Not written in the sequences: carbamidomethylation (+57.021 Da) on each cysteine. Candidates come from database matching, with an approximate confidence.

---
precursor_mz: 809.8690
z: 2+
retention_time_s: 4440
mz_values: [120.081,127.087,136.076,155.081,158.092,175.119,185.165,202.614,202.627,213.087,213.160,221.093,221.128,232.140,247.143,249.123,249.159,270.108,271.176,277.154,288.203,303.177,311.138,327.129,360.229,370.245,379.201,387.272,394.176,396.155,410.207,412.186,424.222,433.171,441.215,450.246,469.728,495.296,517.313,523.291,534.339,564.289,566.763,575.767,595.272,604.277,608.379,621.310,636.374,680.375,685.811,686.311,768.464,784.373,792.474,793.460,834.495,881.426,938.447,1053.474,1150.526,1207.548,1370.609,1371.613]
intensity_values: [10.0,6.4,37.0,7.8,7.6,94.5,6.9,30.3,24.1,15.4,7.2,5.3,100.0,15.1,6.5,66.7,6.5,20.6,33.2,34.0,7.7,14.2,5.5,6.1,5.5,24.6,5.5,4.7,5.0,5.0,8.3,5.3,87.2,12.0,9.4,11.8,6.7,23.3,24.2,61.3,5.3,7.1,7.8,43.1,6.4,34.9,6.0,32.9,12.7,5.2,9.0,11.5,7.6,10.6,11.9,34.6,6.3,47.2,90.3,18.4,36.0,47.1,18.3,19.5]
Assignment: TFYGPDGPYGNFAGR [high]
PTMs: none | Precursor mass error: +1.4 ppm | Bonds covered: 13 of 14 | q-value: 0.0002 | Measured neutral mass: 1617.723 Da | Order not shown by the fragments: T1-F2
Interpreted peaks: 175.119 (y1), 232.140 (y2), 303.177 (y3), 450.246 (y4), 564.289 (y5), 621.310 (y6), 784.373 (y7), 881.426 (y8), 441.215 (y8^2), 938.447 (y9), 469.728 (y9^2), 1053.474 (y10), 1150.526 (y11), 575.767 (y11^2), 1207.548 (y12), 604.277 (y12^2), 1370.609 (y13), 685.811 (y13^2), 249.123 (b2), 412.186 (b3), 158.092 (y1-17), 566.763 (y11-18^2), 595.272 (y12-18^2), 394.176 (b3-18), 221.128 (a2), 127.087 (GP-28 internal), 155.081 (GP internal), 213.087 (PD internal), 221.093 (YG internal), 270.108 (GPD internal), 311.138 (FY internal), 327.129 (GPDG internal), 433.171 (YGPD internal), 120.081 (imm. F), 136.076 (imm. Y), 686.311 (y13^2 13C), 1371.613 (y13 13C)

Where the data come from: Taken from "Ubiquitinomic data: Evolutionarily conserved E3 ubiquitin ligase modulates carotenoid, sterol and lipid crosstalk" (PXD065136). The sample is from Phaffia rhodozyma. Conditions of this sample: strain: CBS 6938; material: cells; time: 12 h culture; extract: K-ε-GG ubiquitin remnant peptide enrichment. Proteins were proteolysed with trypsin. Instrument used: Q Exactive HF-X. Fragmentation used: HCD.